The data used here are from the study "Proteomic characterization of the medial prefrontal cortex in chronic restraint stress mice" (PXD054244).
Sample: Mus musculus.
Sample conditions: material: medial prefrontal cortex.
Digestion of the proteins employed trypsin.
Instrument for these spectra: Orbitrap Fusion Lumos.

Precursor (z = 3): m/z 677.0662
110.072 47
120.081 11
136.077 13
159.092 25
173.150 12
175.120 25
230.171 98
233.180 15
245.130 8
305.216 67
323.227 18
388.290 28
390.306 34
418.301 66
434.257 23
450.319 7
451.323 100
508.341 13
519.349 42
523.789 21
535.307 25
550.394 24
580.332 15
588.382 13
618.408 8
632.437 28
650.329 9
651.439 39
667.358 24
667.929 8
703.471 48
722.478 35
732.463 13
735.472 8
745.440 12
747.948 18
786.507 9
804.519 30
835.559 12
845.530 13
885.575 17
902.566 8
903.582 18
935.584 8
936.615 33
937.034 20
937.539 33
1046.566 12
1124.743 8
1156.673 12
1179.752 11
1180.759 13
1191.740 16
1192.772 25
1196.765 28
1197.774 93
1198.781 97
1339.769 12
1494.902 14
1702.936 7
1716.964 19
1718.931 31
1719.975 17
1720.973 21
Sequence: [+304.2071]-ETPLQGK[+304.2071]PFFTR (90%)
PTMs: a TMTpro tag on the N-terminus and a TMTpro tag on K7; Calculated mass: 2028.1653 Da; Precursor mass error: +5.6 ppm; Matched intensity: 15%; Backbone bonds with an ion: 6 of 11; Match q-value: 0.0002; Source protein: Membrane-associated guanylate kinase, WW and PDZ domain-containing protein 1 (Magi1, Q6RHR9); Location: 442-453; Taxon: Mus musculus; Order not fixed by the main ion series: P3-L4, G6-K7, P8-T11
Peak annotations:
ion	m/z
immonium F	120.081
y1	175.120
cleaved tag	305.216
b1	434.257
b2	535.307
y5-NH3	650.329
y5	667.358
b4	745.440
y10 2+	747.948
y7	1156.673
y10	1494.902